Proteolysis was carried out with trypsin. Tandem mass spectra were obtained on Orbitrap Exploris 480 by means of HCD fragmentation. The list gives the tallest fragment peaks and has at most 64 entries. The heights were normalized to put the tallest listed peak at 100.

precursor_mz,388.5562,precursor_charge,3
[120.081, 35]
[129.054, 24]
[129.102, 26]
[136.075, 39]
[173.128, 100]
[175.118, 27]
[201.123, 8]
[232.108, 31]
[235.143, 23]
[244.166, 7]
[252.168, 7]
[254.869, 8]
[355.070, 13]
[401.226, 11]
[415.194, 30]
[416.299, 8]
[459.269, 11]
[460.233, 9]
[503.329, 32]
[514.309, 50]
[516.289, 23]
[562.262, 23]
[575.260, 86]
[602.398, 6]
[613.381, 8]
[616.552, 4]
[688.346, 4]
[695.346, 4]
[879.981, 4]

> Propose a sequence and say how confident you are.
REEFVSIKR, 99%

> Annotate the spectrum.
120.081  imm(F)
175.118  y1
252.168  y4 2+
415.194  b3
416.299  y3
503.329  y4
562.262  b4
602.398  y5

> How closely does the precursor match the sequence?
The deviation from the calculated m/z of 388.5559 is +0.8 ppm.

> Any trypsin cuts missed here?
Yes; the enzyme missed 2, after R1 and K8.

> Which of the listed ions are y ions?
y1, y3, y4 and y5.